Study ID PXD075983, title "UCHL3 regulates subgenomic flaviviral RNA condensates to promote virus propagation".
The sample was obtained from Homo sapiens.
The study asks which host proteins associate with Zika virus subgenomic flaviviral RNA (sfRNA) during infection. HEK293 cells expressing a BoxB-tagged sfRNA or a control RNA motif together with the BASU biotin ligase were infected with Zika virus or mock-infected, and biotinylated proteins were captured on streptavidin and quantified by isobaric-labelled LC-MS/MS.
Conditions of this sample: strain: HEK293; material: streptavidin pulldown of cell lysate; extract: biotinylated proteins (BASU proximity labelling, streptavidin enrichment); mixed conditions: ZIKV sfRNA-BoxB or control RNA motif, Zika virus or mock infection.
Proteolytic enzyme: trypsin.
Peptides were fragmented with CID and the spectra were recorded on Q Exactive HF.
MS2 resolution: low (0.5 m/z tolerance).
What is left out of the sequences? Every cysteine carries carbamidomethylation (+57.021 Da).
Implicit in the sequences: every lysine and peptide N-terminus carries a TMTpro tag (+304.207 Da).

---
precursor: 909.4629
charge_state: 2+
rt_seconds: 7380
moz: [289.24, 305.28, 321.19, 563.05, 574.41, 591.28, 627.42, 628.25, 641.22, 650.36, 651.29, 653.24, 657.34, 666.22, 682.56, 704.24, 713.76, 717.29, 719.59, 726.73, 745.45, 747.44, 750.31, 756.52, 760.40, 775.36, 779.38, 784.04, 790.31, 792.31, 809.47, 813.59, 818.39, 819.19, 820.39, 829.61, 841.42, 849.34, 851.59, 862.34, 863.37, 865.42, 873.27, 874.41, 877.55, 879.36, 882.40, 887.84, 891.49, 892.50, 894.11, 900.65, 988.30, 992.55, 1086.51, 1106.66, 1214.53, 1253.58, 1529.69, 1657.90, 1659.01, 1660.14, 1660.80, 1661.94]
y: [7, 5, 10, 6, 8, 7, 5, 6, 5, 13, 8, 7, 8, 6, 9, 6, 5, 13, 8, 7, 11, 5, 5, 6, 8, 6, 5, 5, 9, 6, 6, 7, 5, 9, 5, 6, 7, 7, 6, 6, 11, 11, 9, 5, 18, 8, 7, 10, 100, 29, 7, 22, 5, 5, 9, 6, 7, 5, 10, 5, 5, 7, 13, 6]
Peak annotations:
289.24 y2 +NR
879.36 y7
992.55 y8 +L
1106.66 y9 +N
1253.58 y10 +F
627.42 y10(2+)
1086.51 b6
1214.53 b7 +Q
1529.69 b10 +VTD
862.34 y7-17
809.47 b4-17
900.65 parent-18(2+)
Matches:
1. EMFNLFQVTDNR (high, 90%)
Monoisotopic mass: 1816.9103 Da
Error: +0.5 ppm
Intensity explained: 16%
Backbone bonds with an ion: 7 of 11
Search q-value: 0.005
From protein: Death-inducer obliterator 1 (DIDO1, Q9BTC0)
Organism: Homo sapiens
Precursor neutral mass: 1816.911 Da
Order taken from the database: E1-M2, V8-D10, N11-R12